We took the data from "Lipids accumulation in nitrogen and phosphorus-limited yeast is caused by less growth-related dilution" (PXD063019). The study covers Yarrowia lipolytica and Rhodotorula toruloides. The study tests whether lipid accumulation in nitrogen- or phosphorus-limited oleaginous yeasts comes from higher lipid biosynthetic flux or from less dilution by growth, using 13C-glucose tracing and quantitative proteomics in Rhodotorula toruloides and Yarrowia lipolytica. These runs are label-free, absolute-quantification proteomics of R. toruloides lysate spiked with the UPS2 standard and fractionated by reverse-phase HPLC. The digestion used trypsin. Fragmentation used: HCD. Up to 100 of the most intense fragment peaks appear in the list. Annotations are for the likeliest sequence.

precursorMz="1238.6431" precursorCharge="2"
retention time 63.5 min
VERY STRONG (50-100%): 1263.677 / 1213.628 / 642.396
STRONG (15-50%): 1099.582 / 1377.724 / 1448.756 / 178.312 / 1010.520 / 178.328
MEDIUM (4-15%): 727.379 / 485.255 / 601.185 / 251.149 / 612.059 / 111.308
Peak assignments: {"y6": 642.40, "y12": 1263.68, "y13 +N": 1377.72, "y14 +A": 1448.76, "b2 +LH": 251.15, "b4 +AY": 485.26, "b6 +LE": 727.38, "b10": 1099.58, "b11 +N": 1213.63}
Call: LHAYLESTLANPPSQPDPAVLSR
Confidence: 90%
Modified residues: none; Calculated mass: 2475.2758 Da; Error: -1.7 ppm; Backbone bonds with an ion: 7 of 22; Order not shown by the fragments: L1-H2, A3-Y4, L5-E6, S7-L9, P12-D17, P18-R23